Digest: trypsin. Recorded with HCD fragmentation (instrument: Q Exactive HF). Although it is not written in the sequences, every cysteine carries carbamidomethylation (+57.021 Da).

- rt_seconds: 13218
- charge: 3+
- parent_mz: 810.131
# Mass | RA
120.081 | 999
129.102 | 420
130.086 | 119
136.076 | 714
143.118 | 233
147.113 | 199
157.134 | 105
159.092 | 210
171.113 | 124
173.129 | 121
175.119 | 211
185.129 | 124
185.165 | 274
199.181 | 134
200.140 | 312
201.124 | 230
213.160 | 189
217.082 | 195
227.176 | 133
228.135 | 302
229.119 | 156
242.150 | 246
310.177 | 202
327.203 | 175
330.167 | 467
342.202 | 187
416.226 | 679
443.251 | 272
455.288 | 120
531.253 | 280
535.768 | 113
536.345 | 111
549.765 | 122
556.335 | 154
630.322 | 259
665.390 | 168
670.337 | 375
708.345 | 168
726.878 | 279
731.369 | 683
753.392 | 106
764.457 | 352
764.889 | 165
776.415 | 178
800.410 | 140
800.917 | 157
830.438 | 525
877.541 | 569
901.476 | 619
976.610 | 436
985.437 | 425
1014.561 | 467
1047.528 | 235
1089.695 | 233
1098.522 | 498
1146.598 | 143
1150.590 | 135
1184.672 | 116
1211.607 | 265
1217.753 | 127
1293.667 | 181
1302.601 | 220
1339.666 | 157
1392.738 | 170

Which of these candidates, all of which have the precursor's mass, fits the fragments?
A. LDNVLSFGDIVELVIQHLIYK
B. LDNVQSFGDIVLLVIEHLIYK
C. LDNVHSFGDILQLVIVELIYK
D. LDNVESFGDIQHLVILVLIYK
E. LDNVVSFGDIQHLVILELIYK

Answer: C, LDNVHSFGDILQLVIVELIYK. Matched ions (b and y): 4 for A, 4 for B, 18 for C, 4 for D and 5 for E.

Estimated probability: 0.99
Annotated peaks:
  147.113 y1
  310.177 y2
  536.345 y4
  665.390 y5
  764.457 y6
  877.541 y7
  976.610 y8
  1089.695 y9
  1217.753 y10
  229.119 b2
  985.437 b9
  1098.522 b10
  549.765 b10++
  1211.607 b11
  1339.666 b12
  670.337 b12++
  726.878 b13++
  776.415 b14++
  129.102 y1-H2O
  130.086 y1-NH3
  201.124 a2
  185.165 internal LV-CO
  199.181 internal IL-CO
  213.160 internal LV
  227.176 internal IL
  242.150 internal LQ
  342.202 internal DIL
  455.288 internal IVEL
  120.081 imm(F)
  136.076 imm(Y)